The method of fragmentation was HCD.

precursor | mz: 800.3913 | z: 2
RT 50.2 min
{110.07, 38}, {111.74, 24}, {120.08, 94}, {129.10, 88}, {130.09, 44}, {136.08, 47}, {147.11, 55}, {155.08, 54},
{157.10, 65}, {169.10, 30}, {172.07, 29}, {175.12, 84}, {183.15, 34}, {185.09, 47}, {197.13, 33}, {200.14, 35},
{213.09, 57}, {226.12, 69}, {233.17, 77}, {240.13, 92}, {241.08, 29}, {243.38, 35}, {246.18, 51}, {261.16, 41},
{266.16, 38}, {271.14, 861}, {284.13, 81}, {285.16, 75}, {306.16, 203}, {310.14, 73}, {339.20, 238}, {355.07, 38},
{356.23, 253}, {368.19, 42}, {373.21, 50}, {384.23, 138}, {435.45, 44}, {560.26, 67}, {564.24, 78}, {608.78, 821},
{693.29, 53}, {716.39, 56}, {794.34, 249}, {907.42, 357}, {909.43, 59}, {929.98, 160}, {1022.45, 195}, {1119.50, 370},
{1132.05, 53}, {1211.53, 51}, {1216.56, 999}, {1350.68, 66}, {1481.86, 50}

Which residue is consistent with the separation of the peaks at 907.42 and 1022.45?
The distance between the peaks is 115.03, which fits the residue mass of aspartate (D), 115.03.

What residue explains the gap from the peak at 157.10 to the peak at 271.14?
Observed difference: 114.04. Matching residue: asparagine (N). Residue mass: 114.04.

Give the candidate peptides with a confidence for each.
VGNLPPDITEEEMR, firm

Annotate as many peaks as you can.
a_2 (129.10); b_2 (157.10); internal-GN (172.07); y_1 (175.12); internal-PD-CO (185.09); internal-PD (213.09); b_3 (271.14); internal-GNL (285.16); y_2 (306.16); internal-PPD (310.14); a_4 (356.23); b_4 (384.23); y_9++ (560.26); y_4 (564.24); y_10++ (608.78); y_5 (693.29); y_6 (794.34); y_7 (907.42); y_8 (1022.45); y_9 (1119.50); y_10 (1216.56)

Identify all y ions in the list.
y1, y2, y4, y5, y6, y7, y8, y9 and y10.

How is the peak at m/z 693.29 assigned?
Assignment for m/z 693.29: y_5, i.e. the last 5 residues (EEEMR), charge 1+.

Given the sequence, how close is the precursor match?
Error in ppm: +4.4 (calculated m/z 800.3878).